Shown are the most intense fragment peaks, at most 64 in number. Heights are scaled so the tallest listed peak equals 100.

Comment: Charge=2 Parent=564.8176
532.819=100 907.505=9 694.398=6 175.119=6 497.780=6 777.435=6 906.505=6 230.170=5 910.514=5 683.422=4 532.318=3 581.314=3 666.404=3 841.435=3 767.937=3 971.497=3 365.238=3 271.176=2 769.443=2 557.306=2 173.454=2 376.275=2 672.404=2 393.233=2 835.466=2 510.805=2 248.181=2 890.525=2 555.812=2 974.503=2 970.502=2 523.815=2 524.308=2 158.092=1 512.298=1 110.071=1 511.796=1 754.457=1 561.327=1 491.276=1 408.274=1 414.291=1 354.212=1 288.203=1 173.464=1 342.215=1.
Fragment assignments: precursor-64^2 532.82; b4 694.40; y1 175.12; b5-64 777.44; cleaved tag 230.17; b3 581.31; a4 666.40; b5 841.44; a1 365.24; y2-17 271.18; y6-64 672.40; b1 393.23; b6-64 890.53; precursor-18^2 555.81; y1-17 158.09; y2 288.20
Best candidate: (+229.16)-YTSLM(+15.99)LR (prob. 90%)
Formula: C47[13C]4H86N11[15N]O14S | Monoisotopic mass: 1127.6212 Da | Protein match: WD repeat-containing protein 1 (WDR1, O75083) | Organism: Homo sapiens | Order not shown by the fragments: T2-S3

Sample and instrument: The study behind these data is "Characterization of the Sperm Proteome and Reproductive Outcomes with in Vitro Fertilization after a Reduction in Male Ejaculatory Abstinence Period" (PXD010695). This sample is of Homo sapiens origin. Digested with trypsin. Instrument used: Orbitrap Fusion. Fragmentation used: HCD.